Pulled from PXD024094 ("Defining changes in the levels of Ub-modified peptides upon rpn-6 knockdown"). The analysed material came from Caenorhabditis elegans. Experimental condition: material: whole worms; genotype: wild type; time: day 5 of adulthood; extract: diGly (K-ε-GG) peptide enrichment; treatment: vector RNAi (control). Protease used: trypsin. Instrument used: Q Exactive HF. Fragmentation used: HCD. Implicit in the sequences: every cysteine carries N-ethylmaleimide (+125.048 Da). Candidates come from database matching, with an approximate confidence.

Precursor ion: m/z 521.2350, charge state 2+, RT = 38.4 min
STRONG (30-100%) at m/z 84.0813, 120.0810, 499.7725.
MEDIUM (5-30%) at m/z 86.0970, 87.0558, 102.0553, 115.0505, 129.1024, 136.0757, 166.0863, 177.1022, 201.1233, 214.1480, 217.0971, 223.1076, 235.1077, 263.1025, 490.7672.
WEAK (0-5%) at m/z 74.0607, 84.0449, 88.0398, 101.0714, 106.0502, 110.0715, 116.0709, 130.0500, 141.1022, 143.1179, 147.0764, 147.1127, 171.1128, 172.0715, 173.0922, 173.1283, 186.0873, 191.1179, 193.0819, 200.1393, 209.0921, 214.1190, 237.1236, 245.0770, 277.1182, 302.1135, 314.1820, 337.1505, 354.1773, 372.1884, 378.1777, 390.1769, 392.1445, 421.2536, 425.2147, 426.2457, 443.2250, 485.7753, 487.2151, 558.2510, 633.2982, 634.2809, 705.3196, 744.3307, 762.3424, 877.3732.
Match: FDEK(+114.04)ANGF, probability 99%
Mods: a diglycine remnant of ubiquitin on K4 | Molecular formula: C46H64N12O16 | Theoretical neutral mass: 1040.4563 Da | Mass error: -0.8 ppm | Cleavages seen: 6 of 7 | Species: Caenorhabditis elegans | Residues whose order the peaks leave open: F1-D2
Explained peaks:
imm(E-H2O) 84.0449
imm(N) 87.0558
imm(D) 88.0398
imm(E) 102.0553
imm(F) 120.0810
y1 166.0863
internal-NG 172.0715
internal-AN 186.0873
y2 223.1076
a2 235.1077
internal-DE 245.0770
b2 263.1025
internal-K(+114.04)A 314.1820
y3 337.1505
internal-EK(+114.04)-H2O 354.1773
internal-EK(+114.04) 372.1884
y4-H2O 390.1769
b3 392.1445
internal-EK(+114.04)A-H2O 425.2147
internal-EK(+114.04)A 443.2250
internal-DEK(+114.04) 487.2151
internal-DEK(+114.04)A 558.2510
y5-NH3 633.2982
b4 634.2809
b5 705.3196
y6-NH3 762.3424
y7-NH3 877.3732